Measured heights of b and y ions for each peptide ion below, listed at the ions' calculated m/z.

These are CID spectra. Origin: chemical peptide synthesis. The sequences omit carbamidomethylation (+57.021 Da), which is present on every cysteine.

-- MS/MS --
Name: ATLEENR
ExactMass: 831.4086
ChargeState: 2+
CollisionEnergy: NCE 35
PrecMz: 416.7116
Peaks
    173.092  30 = b2
    175.119  8 = y1
    274.127  1 = y4++
    286.176  5 = b3
    289.162  20 = y2
    330.669  80 = y5++
    381.193  17 = y6++
    418.204  1 = y3
    544.261  9 = b5
    547.247  56 = y4
    658.304  3 = b6
    660.331  100 = y5
    761.379  1 = y6

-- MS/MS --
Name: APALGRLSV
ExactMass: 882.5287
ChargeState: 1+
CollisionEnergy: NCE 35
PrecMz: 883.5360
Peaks
    318.202  1 = y3
    353.218  8 = b4
    410.240  5 = b5
    474.303  3 = y4
    531.325  8 = y5
    566.341  68 = b6
    644.409  19 = y6
    679.425  100 = b7
    715.446  28 = y7
    766.457  57 = b8
    812.499  7 = y8

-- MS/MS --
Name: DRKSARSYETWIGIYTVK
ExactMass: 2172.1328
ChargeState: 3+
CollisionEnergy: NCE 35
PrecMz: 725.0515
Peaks
    244.135  2 = b4++
    246.181  6 = y2
    272.135  3 = b2
    312.192  2 = y5++
    347.229  6 = y3
    397.245  2 = y7++
    400.230  1 = b3
    401.220  4 = b7++
    482.752  3 = b8++
    487.262  1 = b4
    490.284  3 = y8++
    510.292  13 = y4
    547.273  18 = b9++
    558.299  4 = b5
    605.329  6 = y10++
    623.376  7 = y5
    686.861  100 = y11++
    690.836  18 = b11++
    714.401  16 = b6
    730.377  2 = y12++
    747.378  28 = b12++
    775.889  86 = b13++
    793.482  11 = y7
    801.433  8 = b7
    808.428  7 = y13++
    832.431  100 = b14++
    843.946  7 = y14++
    887.462  5 = y15++
    913.963  31 = b15++
    951.510  29 = y16++
    964.487  47 = b16++
    964.496  47 = b8
    979.561  11 = y8
    1014.021  84 = b17++
    1029.560  1 = y17++
    1080.609  10 = y9
    1093.538  3 = b9
    1194.586  1 = b10
    1209.651  1 = y10
    1372.715  2 = y11
    1459.747  2 = y12
    1550.771  1 = b13
    1773.917  1 = y15

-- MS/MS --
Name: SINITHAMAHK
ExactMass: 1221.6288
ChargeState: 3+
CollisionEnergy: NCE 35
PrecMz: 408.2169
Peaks
    147.113  2 = y1
    201.123  100 = b2
    279.147  2 = y5++
    284.172  1 = y2
    315.166  14 = b3
    333.682  3 = b6++
    347.676  4 = y6++
    355.209  2 = y3
    369.201  1 = b7++
    398.200  53 = y7++
    428.250  7 = b4
    434.721  1 = b8++
    470.239  1 = b9++
    486.249  3 = y4
    529.298  1 = b5
    538.769  11 = b10++
    557.286  3 = y5
    666.357  1 = b6
    694.345  2 = y6
    737.394  1 = b7
    795.393  5 = y7
    939.472  1 = b9

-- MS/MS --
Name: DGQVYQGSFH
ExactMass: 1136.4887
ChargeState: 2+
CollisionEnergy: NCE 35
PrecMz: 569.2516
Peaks
    173.056  1 = b2
    288.132  1 = y5++
    301.114  36 = b3
    303.145  3 = y2
    369.664  1 = y6++
    390.177  7 = y3
    400.183  38 = b4
    419.198  1 = y7++
    447.199  36 = y4
    483.227  13 = y8++
    511.738  8 = y9++
    563.246  8 = b5
    575.257  4 = y5
    691.305  17 = b6
    738.321  100 = y6
    748.326  5 = b7
    835.358  3 = b8
    837.389  46 = y7
    965.448  1 = y8
    982.427  2 = b9

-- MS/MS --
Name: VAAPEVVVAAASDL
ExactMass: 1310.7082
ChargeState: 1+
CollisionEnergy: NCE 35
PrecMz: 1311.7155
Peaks
    405.198  1 = y4
    468.245  4 = b5
    476.235  1 = y5
    547.272  1 = y6
    567.314  13 = b6
    646.341  4 = y7
    666.382  38 = b7
    745.409  3 = y8
    765.451  37 = b8
    836.488  58 = b9
    844.477  1 = y9
    907.525  87 = b10
    973.520  1 = y10
    978.562  100 = b11
    1065.594  32 = b12
    1070.573  24 = y11
    1141.610  13 = y12
    1180.621  85 = b13
    1212.647  1 = y13

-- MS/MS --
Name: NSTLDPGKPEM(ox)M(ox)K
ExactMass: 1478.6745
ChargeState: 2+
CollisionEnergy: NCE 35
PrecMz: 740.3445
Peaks
    303.130  2 = b3
    398.191  9 = y6++
    407.209  9 = b8++
    416.214  8 = b4
    441.184  2 = y3
    475.228  43 = y8++
    520.256  1 = b10++
    531.241  29 = b5
    570.226  1 = y4
    589.283  2 = y10++
    593.774  5 = b11++
    639.807  14 = y11++
    667.279  54 = y5
    667.292  54 = b12++
    683.323  13 = y12++
    685.315  20 = b7
    795.374  3 = y6
    813.410  5 = b8
    852.395  7 = y7
    949.448  100 = y8
    1039.505  3 = b10
    1064.475  12 = y9
    1177.559  3 = y10
    1186.541  4 = b11
    1278.607  1 = y11
    1333.576  6 = b12

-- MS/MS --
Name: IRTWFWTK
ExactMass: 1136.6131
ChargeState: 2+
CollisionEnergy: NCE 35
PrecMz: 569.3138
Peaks
    248.160  27 = y2
    270.192  7 = b2
    352.698  1 = b5++
    371.240  2 = b3
    384.197  1 = y5++
    434.240  23 = y3
    445.737  8 = b6++
    496.261  16 = b7++
    512.772  3 = y7++
    557.319  12 = b4
    581.308  8 = y4
    704.388  60 = b5
    767.388  5 = y5
    868.435  21 = y6
    890.467  100 = b6
    991.515  62 = b7
    1024.536  1 = y7

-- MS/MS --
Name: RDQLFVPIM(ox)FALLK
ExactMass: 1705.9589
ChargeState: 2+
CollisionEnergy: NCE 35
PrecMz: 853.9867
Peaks
    260.197  5 = y2
    272.135  4 = b2
    373.281  6 = y3
    400.194  2 = b3
    426.257  1 = y7++
    428.737  2 = b7++
    444.318  4 = y4
    485.279  3 = b8++
    513.278  5 = b4
    524.317  1 = y9++
    558.797  7 = b9++
    591.386  7 = y5
    632.331  25 = b10++
    660.346  17 = b5
    667.850  40 = b11++
    724.392  14 = b12++
    738.422  5 = y6
    759.415  100 = b6
    780.934  5 = b13++
    856.468  1 = b7
    948.559  34 = y8
    969.552  14 = b8
    1047.627  4 = y9
    1116.587  10 = b9
    1194.696  3 = y10
    1263.655  4 = b10
    1307.780  2 = y11
    1334.693  12 = b11
    1435.838  3 = y12
    1447.777  17 = b12
    1550.865  1 = y13
    1560.861  11 = b13

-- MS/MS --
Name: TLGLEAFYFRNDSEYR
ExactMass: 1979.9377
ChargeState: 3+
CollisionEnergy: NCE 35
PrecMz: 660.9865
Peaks
    215.139  3 = b2
    234.116  1 = y3++
    272.160  2 = b3
    277.632  1 = y4++
    338.182  1 = y2
    385.245  1 = b4
    467.225  1 = y3
    470.218  1 = y7++
    514.287  1 = b5
    543.752  2 = y8++
    554.257  1 = y4
    585.324  1 = b6
    599.816  1 = b10++
    625.283  3 = y9++
    669.284  1 = y5
    698.818  4 = y10++
    714.351  1 = b12++
    732.393  1 = b7
    734.336  9 = y11++
    757.867  1 = b13++
    783.327  1 = y6
    798.857  19 = y12++
    822.389  1 = b14++
    855.400  4 = y13++
    883.910  100 = y14++
    895.456  1 = b8
    903.920  1 = b15++
    940.452  1 = y15++
    1042.524  1 = b9
    1086.496  1 = y8
    1198.625  1 = b10
    1312.668  1 = b11

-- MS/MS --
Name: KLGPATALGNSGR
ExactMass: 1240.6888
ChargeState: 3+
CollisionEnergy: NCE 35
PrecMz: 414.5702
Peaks
    160.090  1 = y3++
    175.119  3 = y1
    217.111  4 = y4++
    232.140  5 = y2
    234.152  1 = b5++
    242.186  4 = b2
    245.622  5 = y5++
    284.676  1 = b6++
    299.208  2 = b3
    302.164  16 = y6++
    319.172  5 = y3
    320.195  12 = b7++
    337.683  9 = y7++
    376.737  57 = b8++
    388.206  2 = y8++
    396.261  13 = b4
    405.248  46 = b9++
    433.215  20 = y4
    462.269  3 = b10++
    467.298  2 = b5
    472.251  6 = y10++
    490.237  100 = y5
    500.762  3 = y11++
    505.785  8 = b11++
    557.304  2 = y12++
    568.345  6 = b6
    603.321  12 = y6
    639.382  29 = b7
    674.358  1 = y7
    752.466  4 = b8
    809.488  1 = b9
    923.531  1 = b10